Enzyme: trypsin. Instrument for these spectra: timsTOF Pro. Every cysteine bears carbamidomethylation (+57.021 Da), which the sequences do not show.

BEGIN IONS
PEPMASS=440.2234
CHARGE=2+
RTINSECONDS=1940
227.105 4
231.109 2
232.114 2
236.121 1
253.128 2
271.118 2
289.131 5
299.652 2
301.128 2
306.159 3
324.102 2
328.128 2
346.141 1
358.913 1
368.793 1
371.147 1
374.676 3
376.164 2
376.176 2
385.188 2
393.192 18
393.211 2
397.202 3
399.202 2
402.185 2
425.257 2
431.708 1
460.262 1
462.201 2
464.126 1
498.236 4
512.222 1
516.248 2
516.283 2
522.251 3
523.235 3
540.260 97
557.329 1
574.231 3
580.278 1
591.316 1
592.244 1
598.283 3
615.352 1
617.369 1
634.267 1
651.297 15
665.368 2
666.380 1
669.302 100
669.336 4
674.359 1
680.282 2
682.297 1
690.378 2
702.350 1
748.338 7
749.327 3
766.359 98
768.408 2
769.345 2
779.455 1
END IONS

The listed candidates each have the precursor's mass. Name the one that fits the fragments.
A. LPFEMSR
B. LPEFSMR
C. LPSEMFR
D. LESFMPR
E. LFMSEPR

Answer: B (LPEFSMR).

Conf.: 99%
Marked peaks: 669.302 (y5), 766.359 (y6), 540.260 (y4), 393.192 (y3), 651.297 (y5-H2O), 748.338 (y6-H2O), 289.131 (y2-NH3), 227.105 (int PE), 749.327 (y6-NH3), 522.251 (y4-H2O), 306.159 (y2), 523.235 (y4-NH3), 374.676 (y6-H2O++), 376.164 (y3-NH3), 592.244 (int PEFSM), 431.708 (parent-NH3++)